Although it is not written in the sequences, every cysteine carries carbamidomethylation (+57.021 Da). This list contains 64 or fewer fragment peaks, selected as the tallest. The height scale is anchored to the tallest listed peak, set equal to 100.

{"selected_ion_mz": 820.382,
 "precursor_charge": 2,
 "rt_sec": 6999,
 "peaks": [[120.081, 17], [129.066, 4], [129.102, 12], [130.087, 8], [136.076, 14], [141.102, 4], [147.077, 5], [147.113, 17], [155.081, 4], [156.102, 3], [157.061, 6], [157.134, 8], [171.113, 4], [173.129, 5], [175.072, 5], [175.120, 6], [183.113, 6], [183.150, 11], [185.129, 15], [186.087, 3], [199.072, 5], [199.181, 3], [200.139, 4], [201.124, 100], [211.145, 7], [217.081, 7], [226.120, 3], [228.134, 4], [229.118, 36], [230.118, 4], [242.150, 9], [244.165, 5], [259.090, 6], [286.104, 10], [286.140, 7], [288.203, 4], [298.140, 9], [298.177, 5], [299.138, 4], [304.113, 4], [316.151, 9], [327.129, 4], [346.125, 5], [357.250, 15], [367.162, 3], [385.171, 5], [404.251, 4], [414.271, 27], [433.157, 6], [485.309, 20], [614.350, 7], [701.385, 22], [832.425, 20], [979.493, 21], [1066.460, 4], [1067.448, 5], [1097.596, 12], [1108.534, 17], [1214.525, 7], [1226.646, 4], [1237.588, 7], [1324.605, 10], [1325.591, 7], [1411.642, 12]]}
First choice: DISSEEFMSEAGPIK
Probability: 0.99
Other candidates: nothing close
Modified residues: none; Monoisotopic mass: 1638.7447 Da; Intensity explained: 73%; Source protein: ATP-dependent RNA helicase A (rha-1, Q22307); Protein's organism: Caenorhabditis elegans; Observed mass: 1638.749 Da
Fragment matches: a2 at 201.124 | b2 at 229.118 | y4 at 414.271 | y7 at 701.385 | y9 at 979.493 | y8 at 832.425 | y5 at 485.309 | immonium F at 120.081 | y1 at 147.113 | y10 at 1108.534 | y3 at 357.250 | y1-H2O at 129.102 | y13 at 1411.642 | PI-CO internal at 183.150 | SSE-H2O internal at 286.104 | y12 at 1324.605 | b3-H2O at 298.140 | b3 at 316.151 | y1-NH3 at 130.087 | SE internal at 217.081 | y11 at 1237.588 | PI internal at 211.145 | y6 at 614.350 | SS-H2O internal at 157.061 | SSEE internal at 433.157 | SS internal at 175.072 | SEE internal at 346.125 | b4-H2O at 385.171 | SE-H2O internal at 199.072 | SS-CO internal at 147.077 | GP internal at 155.081 | AG internal at 129.066 | SSE internal at 304.113 | AGP internal at 226.120

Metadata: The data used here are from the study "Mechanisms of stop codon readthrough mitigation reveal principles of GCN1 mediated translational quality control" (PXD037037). Organisms in this study: Caenorhabditis elegans and Homo sapiens. Cleavage enzyme: trypsin. Instrument and fragmentation method: Q Exactive HF, HCD.